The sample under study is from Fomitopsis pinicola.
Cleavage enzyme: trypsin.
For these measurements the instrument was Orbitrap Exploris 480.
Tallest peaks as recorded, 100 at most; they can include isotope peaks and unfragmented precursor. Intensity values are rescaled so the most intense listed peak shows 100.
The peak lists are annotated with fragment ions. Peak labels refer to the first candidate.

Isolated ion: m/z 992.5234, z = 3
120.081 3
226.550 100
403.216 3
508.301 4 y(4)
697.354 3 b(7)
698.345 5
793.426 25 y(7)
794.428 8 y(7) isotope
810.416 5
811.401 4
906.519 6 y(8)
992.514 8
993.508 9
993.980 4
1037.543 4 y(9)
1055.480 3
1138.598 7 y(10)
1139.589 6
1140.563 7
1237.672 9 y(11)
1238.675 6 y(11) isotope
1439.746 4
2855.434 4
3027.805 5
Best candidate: VDIANSPEEALLASQTVVTMLPSTPHVR
Assignment confidence: 90%
Mods: none; Molecular formula: C129H215N35O43S; Precursor mass error: +1.7 ppm; Intensity explained: 30%; Backbone bonds with an ion: 7 of 27; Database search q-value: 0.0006; Protein: 3-hydroxyisobutyrate dehydrogenase (FOMPIDRAFT_1163438, S8E4X5); Location: 82-109; Observed mass: 2974.548 Da